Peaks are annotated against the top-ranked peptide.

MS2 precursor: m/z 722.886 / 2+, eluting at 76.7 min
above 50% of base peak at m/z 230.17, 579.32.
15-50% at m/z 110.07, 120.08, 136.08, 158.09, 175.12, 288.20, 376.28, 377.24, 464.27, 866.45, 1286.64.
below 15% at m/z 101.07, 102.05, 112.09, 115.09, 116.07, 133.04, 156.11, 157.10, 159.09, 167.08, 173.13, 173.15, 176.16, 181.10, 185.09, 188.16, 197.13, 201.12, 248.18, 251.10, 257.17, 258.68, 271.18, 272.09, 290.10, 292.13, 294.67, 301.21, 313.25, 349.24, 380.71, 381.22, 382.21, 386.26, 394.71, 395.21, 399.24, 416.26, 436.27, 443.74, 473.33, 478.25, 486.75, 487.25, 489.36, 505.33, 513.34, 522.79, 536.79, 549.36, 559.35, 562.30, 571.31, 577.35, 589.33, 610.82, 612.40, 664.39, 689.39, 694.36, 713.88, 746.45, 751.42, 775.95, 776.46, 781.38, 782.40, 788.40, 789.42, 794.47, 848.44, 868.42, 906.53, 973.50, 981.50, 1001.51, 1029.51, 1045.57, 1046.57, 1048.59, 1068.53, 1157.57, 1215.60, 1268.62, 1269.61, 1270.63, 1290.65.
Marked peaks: 101.07 = Q immonium, 112.09 = R-NH3 immonium, 120.08 = F immonium, 136.08 = Y immonium, 158.09 = y1-NH3, 173.13 = SI-CO internal, 175.12 = y1, 201.12 = SI internal, 230.17 = intact tag, 271.18 = y2-NH3, 272.09 = SSD-H2O internal, 288.20 = y2, 290.10 = SSD internal, 292.13 = YQ internal, 349.24 = a1, 377.24 = b1, 399.24 = y3-NH3, 416.26 = y3, 436.27 = a2, 464.27 = b2, 549.36 = a3, 559.35 = b3-H2O, 562.30 = y4-NH3, 577.35 = b3, 579.32 = y4, 664.39 = b4, 713.88 = parent-H2O++, 751.42 = b5, 781.38 = y6, 848.44 = b6-H2O, 866.45 = b6, 868.42 = y7, 981.50 = y8, 1001.51 = a7, 1029.51 = b7, 1068.53 = y9, 1157.57 = b8
Possible peptides:
#1 [+229.1629]-FSISSDYQLR, almost certain
Modifications: a TMT 6/10/11-plex tag on the N-terminus | Formula: C62[13C]4H102N15[15N]O20 | Theoretical neutral mass: 1443.7561 Da | Matched intensity: 59% | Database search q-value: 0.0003 | Observed mass: 1443.757 Da

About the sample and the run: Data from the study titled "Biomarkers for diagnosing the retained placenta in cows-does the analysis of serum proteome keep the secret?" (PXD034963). The sample derives from Bos taurus. Serum proteins (35 µg) reduced with DTT, alkylated with iodoacetamide, acetone-precipitated, trypsin-digested, TMT sixplex labelled with pooled internal standard; nanoLC on C18 50 cm column, 120 min gradient, Q Exactive DDA. Conditions of this sample: material: serum; time: 12-24 h after calving; mixed groups: retained placenta and physiologic puerperium samples plus pooled internal standard. The digest was prepared with trypsin. Instrument = Q Exactive.